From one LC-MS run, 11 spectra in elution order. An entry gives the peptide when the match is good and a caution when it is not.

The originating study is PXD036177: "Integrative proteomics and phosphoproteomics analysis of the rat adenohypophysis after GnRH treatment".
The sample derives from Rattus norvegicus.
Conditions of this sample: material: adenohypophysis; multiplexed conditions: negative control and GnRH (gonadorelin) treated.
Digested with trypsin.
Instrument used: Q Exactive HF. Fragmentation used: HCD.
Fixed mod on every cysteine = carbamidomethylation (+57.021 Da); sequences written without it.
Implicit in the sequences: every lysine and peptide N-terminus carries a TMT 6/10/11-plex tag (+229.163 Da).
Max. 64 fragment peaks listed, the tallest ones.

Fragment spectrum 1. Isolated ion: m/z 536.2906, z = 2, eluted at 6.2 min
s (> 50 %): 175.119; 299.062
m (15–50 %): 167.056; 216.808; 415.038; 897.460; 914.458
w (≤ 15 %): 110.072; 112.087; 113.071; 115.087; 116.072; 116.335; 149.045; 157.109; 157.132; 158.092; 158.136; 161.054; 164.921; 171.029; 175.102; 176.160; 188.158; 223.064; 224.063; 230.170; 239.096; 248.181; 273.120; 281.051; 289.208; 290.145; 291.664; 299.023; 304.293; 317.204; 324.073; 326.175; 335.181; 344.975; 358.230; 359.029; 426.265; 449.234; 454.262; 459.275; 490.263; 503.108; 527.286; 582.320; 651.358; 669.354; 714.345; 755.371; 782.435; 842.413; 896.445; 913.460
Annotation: 175.119 = y1, 290.145 = y2, 490.263 = y4, 755.371 = y6, 317.204 = b1, 454.262 = b2, 582.320 = b3, 669.354 = b4, 335.181 = b4^2+, 782.435 = b5, 897.460 = b6, 449.234 = b6^2+, 157.109 = y1-H2O, 158.092 = y1-NH3, 273.120 = y2-NH3, 326.175 = b4-H2O^2+, 289.208 = a1, 426.265 = a2, 527.286 = precursor-H2O^2+, 110.072 = imm H, 112.087 = imm R-NH3, 230.170 = intact tag
Ranked matches:
#1 SHQSLDR, probability 0.85
Monoisotopic mass: 1070.5672 Da
Precursor error: -0.5 ppm
Precursor neutral mass: 1070.567 Da
Stretches of unproven order: none

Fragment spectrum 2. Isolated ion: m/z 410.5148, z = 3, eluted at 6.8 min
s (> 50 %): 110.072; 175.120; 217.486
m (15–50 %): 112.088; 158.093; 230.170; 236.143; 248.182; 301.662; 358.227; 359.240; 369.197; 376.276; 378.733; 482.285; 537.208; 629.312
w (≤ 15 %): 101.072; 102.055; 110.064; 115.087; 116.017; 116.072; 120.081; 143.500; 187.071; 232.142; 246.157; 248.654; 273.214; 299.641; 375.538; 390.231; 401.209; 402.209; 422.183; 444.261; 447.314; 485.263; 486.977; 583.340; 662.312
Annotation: none
Ranked matches: unknown
Precursor neutral mass: 1228.523 Da

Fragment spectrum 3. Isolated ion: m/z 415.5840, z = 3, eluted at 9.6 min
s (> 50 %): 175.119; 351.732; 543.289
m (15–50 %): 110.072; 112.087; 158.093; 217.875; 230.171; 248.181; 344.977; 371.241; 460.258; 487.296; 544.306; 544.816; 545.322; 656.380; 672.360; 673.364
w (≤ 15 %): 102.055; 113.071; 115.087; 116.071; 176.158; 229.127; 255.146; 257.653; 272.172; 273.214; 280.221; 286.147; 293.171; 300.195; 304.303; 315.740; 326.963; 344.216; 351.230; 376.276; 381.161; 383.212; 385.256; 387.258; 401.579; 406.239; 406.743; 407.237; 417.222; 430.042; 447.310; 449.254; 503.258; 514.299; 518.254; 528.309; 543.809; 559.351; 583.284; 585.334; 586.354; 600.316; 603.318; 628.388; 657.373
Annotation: none
Ranked matches: unidentified
Precursor neutral mass: 1243.730 Da

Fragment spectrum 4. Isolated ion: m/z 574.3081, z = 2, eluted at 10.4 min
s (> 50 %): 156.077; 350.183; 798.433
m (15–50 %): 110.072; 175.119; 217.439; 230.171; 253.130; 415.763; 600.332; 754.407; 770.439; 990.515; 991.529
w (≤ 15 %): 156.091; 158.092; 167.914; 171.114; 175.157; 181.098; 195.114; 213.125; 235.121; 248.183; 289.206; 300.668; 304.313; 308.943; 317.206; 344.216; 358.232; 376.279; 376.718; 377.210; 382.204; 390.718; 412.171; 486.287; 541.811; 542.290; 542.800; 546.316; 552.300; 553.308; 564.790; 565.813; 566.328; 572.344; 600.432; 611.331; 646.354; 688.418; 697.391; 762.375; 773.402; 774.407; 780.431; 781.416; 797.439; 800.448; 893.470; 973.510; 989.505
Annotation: 156.077 = y1, 253.130 = y2, 350.183 = y3, 358.232 = b1, 486.287 = b2, 600.332 = b3, 697.391 = b4, 798.433 = b5, 235.121 = y2-H2O, 770.439 = a5, 195.114 = internal PP, 110.072 = imm H, 230.171 = intact tag
Ranked matches:
#1 QQNPTPPH, probability 0.90
Monoisotopic mass: 1146.5985 Da
Precursor error: +2.8 ppm
Precursor neutral mass: 1146.602 Da
Stretches of unproven order: none

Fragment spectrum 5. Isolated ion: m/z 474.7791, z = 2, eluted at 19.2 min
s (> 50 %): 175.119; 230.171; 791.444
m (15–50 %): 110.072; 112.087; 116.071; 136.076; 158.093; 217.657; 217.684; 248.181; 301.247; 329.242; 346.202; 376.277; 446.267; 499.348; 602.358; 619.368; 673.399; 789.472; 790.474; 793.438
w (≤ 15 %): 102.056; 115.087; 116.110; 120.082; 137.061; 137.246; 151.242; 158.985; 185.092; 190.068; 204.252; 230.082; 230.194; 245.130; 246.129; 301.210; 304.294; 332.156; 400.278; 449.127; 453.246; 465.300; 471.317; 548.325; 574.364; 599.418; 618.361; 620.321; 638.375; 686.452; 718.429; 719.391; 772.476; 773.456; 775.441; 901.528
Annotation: 175.119 = y1, 620.321 = y6, 329.242 = b1, 400.278 = b2, 471.317 = b3, 602.358 = b4, 673.399 = b5, 158.093 = y1-NH3, 301.247 = a1, 574.364 = a4, 112.087 = imm R-NH3, 230.171 = intact tag
Ranked matches:
#1 VAAMATR, probability 0.80
Precursor neutral mass: 947.544 Da

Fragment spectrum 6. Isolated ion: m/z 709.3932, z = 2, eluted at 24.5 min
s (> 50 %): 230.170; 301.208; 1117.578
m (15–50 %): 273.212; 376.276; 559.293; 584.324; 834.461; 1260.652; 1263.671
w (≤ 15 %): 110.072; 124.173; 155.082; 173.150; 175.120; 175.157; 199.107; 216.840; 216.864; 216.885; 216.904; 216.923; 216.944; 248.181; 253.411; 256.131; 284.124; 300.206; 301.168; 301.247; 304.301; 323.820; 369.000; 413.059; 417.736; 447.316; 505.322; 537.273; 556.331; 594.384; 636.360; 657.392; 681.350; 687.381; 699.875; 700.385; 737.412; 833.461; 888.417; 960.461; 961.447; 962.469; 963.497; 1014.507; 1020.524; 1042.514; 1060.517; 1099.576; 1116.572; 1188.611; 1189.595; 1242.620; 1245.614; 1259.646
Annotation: 376.276 = y1, 505.322 = y2, 636.360 = y3, 737.412 = y4, 834.461 = y5, 417.736 = y5^2+, 963.497 = y6, 1020.524 = y7, 1117.578 = y8, 559.293 = y8^2+, 301.208 = b1, 584.324 = b4, 1042.514 = b8, 1099.576 = y8-H2O, 273.212 = a1, 556.331 = a4, 700.385 = precursor-H2O^2+, 155.082 = internal PG, 199.107 = internal PT, 284.124 = internal PGE, 230.170 = intact tag
Ranked matches:
#1 APGEPTMEK, probability 0.99
Monoisotopic mass: 1416.7688 Da
Precursor error: +2.1 ppm
Precursor neutral mass: 1416.772 Da
Stretches of unproven order: none

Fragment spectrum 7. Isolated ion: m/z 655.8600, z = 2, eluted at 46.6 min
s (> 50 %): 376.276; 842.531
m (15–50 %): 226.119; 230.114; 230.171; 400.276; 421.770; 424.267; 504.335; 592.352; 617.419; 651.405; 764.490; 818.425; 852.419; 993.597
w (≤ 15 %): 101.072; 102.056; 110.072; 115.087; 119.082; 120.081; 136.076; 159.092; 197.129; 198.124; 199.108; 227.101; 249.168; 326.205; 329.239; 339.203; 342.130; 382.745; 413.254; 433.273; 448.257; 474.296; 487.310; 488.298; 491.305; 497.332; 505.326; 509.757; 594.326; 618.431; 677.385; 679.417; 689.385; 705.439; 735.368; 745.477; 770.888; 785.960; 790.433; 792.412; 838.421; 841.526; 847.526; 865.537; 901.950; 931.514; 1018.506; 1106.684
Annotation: none
Ranked matches: no confident match
Precursor neutral mass: 1309.705 Da

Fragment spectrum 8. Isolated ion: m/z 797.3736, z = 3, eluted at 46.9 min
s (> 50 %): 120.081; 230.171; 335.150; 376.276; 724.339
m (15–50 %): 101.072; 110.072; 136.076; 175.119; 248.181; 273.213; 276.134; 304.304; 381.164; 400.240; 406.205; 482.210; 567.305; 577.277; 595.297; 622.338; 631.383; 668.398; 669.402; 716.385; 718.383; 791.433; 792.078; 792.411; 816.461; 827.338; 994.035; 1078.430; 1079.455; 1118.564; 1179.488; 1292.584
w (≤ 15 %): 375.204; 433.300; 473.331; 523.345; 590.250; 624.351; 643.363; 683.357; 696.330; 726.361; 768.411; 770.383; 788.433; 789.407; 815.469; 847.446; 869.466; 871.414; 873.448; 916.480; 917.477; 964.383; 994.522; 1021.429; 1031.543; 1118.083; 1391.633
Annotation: none
Ranked matches: none found
Precursor neutral mass: 2389.099 Da

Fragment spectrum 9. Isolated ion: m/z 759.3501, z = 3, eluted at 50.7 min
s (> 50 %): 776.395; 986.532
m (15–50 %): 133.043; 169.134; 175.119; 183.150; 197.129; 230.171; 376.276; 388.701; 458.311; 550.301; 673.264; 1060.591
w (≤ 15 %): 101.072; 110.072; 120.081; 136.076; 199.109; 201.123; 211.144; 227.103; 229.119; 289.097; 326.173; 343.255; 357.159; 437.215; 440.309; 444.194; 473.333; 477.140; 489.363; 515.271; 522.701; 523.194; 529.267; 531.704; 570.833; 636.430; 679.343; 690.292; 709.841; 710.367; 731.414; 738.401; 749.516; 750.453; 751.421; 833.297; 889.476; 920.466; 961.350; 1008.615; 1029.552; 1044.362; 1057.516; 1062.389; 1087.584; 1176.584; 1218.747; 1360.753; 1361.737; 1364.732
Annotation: none
Ranked matches: none found
Precursor neutral mass: 2275.028 Da
Part of the spectrum fits: FDLSNNHPLGMAIFLK [z=3] - 376.276 = y1, 489.363 = y2, 636.430 = y3, 749.516 = y4, 920.466 = b6, 1008.615 = y7, 1218.747 = y9

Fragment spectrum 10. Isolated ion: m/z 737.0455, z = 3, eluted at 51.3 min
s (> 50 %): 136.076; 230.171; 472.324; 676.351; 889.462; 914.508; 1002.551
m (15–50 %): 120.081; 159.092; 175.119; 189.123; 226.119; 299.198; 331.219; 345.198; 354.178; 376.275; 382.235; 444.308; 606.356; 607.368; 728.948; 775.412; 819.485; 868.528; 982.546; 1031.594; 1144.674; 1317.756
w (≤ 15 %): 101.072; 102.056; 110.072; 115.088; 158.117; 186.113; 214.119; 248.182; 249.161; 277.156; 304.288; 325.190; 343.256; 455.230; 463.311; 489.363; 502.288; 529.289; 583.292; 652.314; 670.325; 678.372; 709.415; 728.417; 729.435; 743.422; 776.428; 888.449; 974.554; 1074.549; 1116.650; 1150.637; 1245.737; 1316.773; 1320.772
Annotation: 189.123 = y2, 345.198 = b1, 529.289 = b3, 676.351 = b4, 775.412 = b5, 889.462 = b6, 1002.551 = b7, 974.554 = a7, 325.190 = internal NIP, 354.178 = internal PQQ, 101.072 = imm Q, 120.081 = imm F, 136.076 = imm Y, 159.092 = imm W, 230.171 = intact tag
Ranked matches:
#1 DPSFVNIPQQTQSWYLG, probability 0.80
Precursor neutral mass: 2208.115 Da

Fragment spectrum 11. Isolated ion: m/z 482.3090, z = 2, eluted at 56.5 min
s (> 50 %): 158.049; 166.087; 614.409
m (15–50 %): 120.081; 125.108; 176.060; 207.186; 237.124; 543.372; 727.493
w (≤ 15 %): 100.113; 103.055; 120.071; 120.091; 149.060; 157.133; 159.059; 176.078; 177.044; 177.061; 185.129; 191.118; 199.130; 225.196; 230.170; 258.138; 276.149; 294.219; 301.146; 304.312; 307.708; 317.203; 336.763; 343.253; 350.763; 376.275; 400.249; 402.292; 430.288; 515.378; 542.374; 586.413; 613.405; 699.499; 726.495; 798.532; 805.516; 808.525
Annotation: none
Ranked matches: no peptide assigned
Precursor neutral mass: 962.603 Da